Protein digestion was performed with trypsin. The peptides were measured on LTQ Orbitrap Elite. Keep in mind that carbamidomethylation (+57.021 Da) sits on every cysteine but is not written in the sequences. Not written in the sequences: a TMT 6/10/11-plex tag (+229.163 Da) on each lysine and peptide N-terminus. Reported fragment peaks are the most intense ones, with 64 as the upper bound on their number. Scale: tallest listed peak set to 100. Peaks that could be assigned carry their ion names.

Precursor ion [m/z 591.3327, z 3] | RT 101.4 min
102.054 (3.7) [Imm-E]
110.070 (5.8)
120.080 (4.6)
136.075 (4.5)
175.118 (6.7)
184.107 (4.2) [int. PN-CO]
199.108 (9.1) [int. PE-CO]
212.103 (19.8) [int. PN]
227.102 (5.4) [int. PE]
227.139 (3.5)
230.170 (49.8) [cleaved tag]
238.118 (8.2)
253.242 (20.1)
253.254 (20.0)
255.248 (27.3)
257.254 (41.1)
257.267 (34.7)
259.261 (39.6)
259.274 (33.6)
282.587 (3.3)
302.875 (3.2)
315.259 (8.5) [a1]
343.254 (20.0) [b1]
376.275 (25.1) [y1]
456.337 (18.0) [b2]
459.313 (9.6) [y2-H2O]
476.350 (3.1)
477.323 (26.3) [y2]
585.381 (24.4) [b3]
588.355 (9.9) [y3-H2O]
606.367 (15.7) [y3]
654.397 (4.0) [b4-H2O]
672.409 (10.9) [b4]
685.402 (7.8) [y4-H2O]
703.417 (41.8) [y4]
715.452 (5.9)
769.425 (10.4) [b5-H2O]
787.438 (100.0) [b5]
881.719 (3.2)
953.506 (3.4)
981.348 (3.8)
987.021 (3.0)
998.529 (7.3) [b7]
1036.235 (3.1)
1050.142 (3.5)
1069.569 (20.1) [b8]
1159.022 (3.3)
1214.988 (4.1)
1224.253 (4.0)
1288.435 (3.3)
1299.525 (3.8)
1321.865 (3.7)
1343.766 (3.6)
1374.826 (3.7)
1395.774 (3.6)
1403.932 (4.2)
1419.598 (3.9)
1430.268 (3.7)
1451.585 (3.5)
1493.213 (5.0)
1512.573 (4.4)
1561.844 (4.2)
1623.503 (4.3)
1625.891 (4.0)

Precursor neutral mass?
Result 1770.976 Da; calc: (m/z − 1.00728) × 3.

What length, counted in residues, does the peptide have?
12 residues.

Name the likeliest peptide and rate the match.
  LLESDPNAPETK | 0.99